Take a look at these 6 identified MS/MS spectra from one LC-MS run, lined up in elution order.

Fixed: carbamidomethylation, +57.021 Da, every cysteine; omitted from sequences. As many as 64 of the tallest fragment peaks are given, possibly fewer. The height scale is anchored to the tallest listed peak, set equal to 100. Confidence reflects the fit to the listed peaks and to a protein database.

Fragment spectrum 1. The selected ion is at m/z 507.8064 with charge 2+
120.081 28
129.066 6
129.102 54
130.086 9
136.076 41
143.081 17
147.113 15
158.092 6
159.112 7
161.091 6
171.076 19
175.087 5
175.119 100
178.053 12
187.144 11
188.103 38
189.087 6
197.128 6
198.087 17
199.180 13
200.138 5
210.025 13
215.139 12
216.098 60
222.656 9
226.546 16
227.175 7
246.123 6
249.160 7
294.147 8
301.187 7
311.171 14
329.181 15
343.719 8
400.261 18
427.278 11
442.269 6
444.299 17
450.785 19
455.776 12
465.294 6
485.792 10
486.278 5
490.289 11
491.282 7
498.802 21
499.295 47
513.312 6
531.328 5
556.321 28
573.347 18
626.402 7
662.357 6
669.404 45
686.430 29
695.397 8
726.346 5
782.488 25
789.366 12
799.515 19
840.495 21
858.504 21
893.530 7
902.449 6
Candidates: {"NTLLEIRR": 0.99}
Calculated monoisotopic mass: 1013.5982 Da | Precursor mass error: +0.1 ppm | Protein: Uncharacterized protein, gamma-carboxymuconolactone decarboxylase subunit like protein (Ferpe_0427, H9UAM4) | Protein positions: 110-117 | Precursor neutral mass: 1013.598 Da
Peak annotations:
mz,ion
158.092,y1-NH3
175.119,y1
187.144,int(TL-CO)
188.103,a2
197.128,int(TL-H2O)
198.087,b2-H2O
199.180,int(LL-CO)
215.139,int(TL)
216.098,b2
227.175,int(LL)
301.187,a3
311.171,b3-H2O
329.181,b3
343.719,y5++
400.261,y6++
427.278,y3-NH3
442.269,b4
450.785,y7++
498.802,precursor-H2O++
499.295,precursor-NH3++
556.321,y4-NH3
573.347,y4
669.404,y5-NH3
686.430,y5
782.488,y6-NH3
799.515,y6
840.495,b7

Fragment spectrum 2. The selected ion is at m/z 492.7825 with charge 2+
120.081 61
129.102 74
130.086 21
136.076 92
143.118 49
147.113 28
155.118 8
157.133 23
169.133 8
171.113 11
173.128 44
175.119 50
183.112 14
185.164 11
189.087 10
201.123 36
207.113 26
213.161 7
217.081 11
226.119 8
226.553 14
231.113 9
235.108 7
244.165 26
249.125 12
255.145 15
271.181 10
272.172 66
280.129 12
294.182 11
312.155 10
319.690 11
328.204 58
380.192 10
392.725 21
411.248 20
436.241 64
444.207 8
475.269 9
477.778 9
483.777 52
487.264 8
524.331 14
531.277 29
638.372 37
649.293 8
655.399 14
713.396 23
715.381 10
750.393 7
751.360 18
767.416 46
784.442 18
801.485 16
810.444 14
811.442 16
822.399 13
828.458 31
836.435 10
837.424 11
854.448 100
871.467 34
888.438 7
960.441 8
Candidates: {"LSENLRPR": 0.99}
Calculated monoisotopic mass: 983.5512 Da | Precursor mass error: -0.8 ppm | Protein: Beta-galactosidase (Ferpe_0848, H9UBS1) | Protein positions: 557-564 | Precursor neutral mass: 983.550 Da
Peak annotations:
mz,ion
173.128,a2
175.119,y1
183.112,b2-H2O
189.087,int(SE-CO)
201.123,b2
217.081,int(SE)
255.145,y2-NH3
271.181,y4++
272.172,y2
312.155,b3-H2O
319.690,y5-NH3++
328.204,y5++
392.725,y6++
411.248,y3-NH3
436.241,y7++
444.207,b4
483.777,precursor-H2O++
524.331,y4-NH3
638.372,y5-NH3
655.399,y5
713.396,b6
767.416,y6-NH3
784.442,y6
810.444,b7
854.448,y7-NH3
871.467,y7

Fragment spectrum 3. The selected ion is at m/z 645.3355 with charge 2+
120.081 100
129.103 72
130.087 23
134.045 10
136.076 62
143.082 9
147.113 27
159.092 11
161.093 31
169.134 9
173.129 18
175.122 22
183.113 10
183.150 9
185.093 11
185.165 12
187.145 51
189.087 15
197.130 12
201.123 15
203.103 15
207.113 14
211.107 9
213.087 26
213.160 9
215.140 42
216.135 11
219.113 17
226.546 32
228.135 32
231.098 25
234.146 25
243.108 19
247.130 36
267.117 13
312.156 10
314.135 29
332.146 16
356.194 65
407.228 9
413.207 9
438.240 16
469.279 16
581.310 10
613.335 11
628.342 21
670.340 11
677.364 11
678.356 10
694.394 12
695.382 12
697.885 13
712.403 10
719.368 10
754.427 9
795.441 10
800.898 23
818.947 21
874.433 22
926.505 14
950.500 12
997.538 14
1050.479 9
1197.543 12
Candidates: {"LNQIGSVTETLD": 0.99}
Calculated monoisotopic mass: 1288.6511 Da | Precursor mass error: +4.2 ppm | Protein: Enolase (eno, H9UEN1) | Protein positions: 341-352 | Precursor neutral mass: 1288.656 Da
Peak annotations:
mz,ion
134.045,y1
211.107,b2-NH3
228.135,b2
247.130,y2
356.194,b3
469.279,b4
613.335,b6
694.394,b7-H2O
695.382,b7-NH3
712.403,b7
795.441,b8-H2O

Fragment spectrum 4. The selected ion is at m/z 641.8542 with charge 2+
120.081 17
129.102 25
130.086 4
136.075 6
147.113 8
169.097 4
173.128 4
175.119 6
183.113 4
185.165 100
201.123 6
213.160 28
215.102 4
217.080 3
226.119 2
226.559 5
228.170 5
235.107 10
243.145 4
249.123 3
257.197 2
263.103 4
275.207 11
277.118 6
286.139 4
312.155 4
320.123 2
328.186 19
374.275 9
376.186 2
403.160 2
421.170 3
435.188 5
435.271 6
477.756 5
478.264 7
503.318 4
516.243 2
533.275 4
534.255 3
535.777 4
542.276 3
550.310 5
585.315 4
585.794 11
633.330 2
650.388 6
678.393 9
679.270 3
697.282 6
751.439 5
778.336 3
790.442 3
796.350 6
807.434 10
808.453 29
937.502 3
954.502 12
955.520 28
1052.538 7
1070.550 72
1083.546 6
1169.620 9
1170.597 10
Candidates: {"LVDFGTFEVKK": 0.99}
Calculated monoisotopic mass: 1281.6969 Da | Precursor mass error: -2.4 ppm | Protein: Bacterial nucleoid DNA-binding protein (Ferpe_0009, H9U9H9) | Protein positions: 44-54 | Precursor neutral mass: 1281.694 Da
Peak annotations:
mz,ion
120.081,immonium F
129.102,y1-H2O
130.086,y1-NH3
147.113,y1
185.165,a2
213.160,b2
215.102,int(VD)
228.170,int(VK)
235.107,int(DF-CO)
249.123,int(TF)
257.197,y2-H2O
263.103,int(DF)
275.207,y2
277.118,int(FE)
320.123,int(DFG)
328.186,b3
374.275,y3
376.186,int(FEV)
421.170,int(DFGT)
435.188,int(GTFE)
478.264,y8++
503.318,y4
535.777,y9++
585.315,y10++
633.330,b6
650.388,y5
751.439,y6
790.442,y7-H2O
808.453,y7
955.520,y8
1052.538,y9-H2O
1070.550,y9
1169.620,y10

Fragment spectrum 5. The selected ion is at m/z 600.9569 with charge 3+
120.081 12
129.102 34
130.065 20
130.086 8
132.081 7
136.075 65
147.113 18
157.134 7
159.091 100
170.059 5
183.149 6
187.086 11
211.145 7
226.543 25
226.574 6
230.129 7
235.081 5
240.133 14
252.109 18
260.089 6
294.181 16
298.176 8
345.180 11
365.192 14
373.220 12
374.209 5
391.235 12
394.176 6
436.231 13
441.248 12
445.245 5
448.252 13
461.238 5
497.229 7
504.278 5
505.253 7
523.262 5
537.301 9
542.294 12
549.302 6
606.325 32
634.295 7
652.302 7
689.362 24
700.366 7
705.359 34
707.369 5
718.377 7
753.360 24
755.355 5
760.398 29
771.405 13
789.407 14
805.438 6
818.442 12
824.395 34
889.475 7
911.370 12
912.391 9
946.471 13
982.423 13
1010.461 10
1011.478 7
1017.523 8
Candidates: {"NHLASESGDAIYTFFK with an M+1 precursor": 0.99}
Calculated monoisotopic mass: 1798.8526 Da | Protein: DUF2194 domain-containing protein (Ferpe_0917, H9UBY5) | Protein positions: 664-679 | Precursor neutral mass: 1799.849 Da (M+1 peak)
Peak annotations:
mz,ion
120.081,immonium F
129.102,y1-H2O
130.086,y1-NH3
136.075,immonium Y
147.113,y1
235.081,b2-NH3
252.109,b2
260.089,int(SGD)
294.181,y2
365.192,b3
436.231,b4
441.248,y3
445.245,y7++
505.253,b5-H2O
523.262,b5
542.294,y4
634.295,b6-H2O
652.302,b6
705.359,y5
818.442,y6
889.475,y7
911.370,b9
982.423,b10

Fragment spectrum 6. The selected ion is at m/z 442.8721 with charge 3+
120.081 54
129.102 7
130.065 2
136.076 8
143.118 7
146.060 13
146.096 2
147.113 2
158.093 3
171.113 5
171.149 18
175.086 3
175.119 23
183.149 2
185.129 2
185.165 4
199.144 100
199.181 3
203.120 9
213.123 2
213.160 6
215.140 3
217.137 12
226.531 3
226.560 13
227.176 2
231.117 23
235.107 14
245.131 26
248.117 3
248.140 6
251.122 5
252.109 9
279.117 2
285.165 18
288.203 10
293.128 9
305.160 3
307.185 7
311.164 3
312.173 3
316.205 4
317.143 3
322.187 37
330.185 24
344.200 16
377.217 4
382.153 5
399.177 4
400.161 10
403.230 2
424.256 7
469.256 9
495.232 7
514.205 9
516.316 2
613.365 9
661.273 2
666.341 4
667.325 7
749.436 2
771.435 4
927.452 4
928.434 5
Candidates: {"DFHNFNT[-18.0106]FFR": 0.85}
Calculated monoisotopic mass: 1325.5942 Da | Precursor mass error: +0.2 ppm | Protein: GTPase (Ferpe_0985, H9UC52) | Protein positions: 17-26 | Precursor neutral mass: 1325.594 Da
Peak annotations:
mz,ion
120.081,immonium F
158.093,y1-NH3
175.119,y1
235.107,a2
305.160,y2-NH3
322.187,y2
382.153,b3-H2O
399.177,int(FHN)
400.161,b3
469.256,y3
514.205,b4
661.273,b5
666.341,y5
927.452,y7

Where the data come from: Species of origin: Fervidobacterium pennivorans DSM 9078. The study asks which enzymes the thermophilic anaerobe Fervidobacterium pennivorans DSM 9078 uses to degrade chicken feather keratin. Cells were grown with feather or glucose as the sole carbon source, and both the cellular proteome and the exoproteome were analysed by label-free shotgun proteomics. Recorded for this sample: strain: DSM 9078; genome: CP003260. Proteolytic enzyme: trypsin. MS/MS acquired on Orbitrap Exploris 480.